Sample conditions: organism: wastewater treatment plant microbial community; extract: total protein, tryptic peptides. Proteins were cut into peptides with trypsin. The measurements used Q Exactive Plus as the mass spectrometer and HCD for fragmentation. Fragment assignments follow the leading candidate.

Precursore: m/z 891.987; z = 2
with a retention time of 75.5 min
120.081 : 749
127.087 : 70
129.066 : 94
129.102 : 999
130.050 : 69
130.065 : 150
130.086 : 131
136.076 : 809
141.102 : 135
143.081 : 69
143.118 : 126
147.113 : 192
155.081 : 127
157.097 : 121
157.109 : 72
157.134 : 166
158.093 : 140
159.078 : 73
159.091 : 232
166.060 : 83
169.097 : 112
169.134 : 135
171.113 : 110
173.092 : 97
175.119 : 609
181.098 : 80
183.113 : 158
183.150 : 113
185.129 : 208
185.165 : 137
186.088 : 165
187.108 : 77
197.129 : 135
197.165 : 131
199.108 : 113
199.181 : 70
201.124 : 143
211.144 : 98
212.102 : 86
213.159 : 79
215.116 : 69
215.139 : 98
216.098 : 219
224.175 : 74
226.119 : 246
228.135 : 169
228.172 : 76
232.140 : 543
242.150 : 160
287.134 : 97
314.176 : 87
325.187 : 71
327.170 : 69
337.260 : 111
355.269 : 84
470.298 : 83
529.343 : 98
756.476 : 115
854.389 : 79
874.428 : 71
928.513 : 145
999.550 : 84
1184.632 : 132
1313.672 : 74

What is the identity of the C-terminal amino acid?
The residue is arginine (R).

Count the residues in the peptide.
The peptide has 17 residues.

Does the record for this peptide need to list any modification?
No, none.

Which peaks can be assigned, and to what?
157.109 [y1-H2O] | 158.093 [y1-NH3] | 175.119 [y1] | 224.175 [b2-H2O] | 337.260 [b3-H2O] | 355.269 [b3] | 470.298 [b4] | 529.343 [y5] | 756.476 [y7] | 928.513 [y9] | 999.550 [y10] | 1184.632 [y12] | 1313.672 [y13]

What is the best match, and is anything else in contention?
#1 KLLDEGQAGDNIGALLR (prob. 0.99)

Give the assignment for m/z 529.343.
The ion y5 gives the peak at m/z 529.343; it corresponds to the last 5 residues (GALLR), charge 1+.

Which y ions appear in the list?
y1, y5, y7, y9, y10, y12 and y13.